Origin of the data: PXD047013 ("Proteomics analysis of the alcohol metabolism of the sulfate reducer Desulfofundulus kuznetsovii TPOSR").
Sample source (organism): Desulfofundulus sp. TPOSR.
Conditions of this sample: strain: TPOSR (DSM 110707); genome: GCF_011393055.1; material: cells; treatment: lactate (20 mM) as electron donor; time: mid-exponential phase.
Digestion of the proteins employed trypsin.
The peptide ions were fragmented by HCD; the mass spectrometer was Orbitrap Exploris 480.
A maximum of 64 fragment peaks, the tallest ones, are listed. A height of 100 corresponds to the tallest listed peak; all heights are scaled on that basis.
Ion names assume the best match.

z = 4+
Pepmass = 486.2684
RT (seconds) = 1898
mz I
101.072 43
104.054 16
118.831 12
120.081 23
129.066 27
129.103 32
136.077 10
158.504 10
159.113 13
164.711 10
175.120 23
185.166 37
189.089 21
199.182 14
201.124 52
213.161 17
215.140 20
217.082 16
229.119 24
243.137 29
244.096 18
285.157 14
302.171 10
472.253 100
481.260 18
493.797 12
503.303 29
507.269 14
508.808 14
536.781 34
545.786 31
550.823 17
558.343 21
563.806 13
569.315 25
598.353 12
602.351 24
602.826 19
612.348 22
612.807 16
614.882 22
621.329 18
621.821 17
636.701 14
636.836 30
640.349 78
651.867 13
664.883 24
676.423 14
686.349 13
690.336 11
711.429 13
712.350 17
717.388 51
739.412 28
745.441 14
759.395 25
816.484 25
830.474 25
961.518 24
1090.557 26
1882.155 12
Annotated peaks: y1 at 175.120, y4 at 503.303, y5 at 602.351, y6 at 717.388, y7 at 830.474, y8 at 961.518, y8^2 at 481.260, y9 at 1090.557, y9^2 at 545.786, y11^2 at 651.867, b4 at 472.253, b5 at 569.315, b5^2 at 285.157, b6 at 640.349, b7 at 739.412, y9-H2O^2 at 536.781, a6 at 612.348, Imm-M at 104.054
Sequence: RSIDPAVLEMIDVAKER, 0.99
Monoisotopic mass: 1941.0353 Da
Precursor mass error: +4.7 ppm
Explained intensity: 41%
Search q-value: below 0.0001
Protein match: Carbon monoxide dehydrogenase (SAMN02745219_00985, A0A1M6DNM0)
Location: 27-43
Neutral mass: 1941.044 Da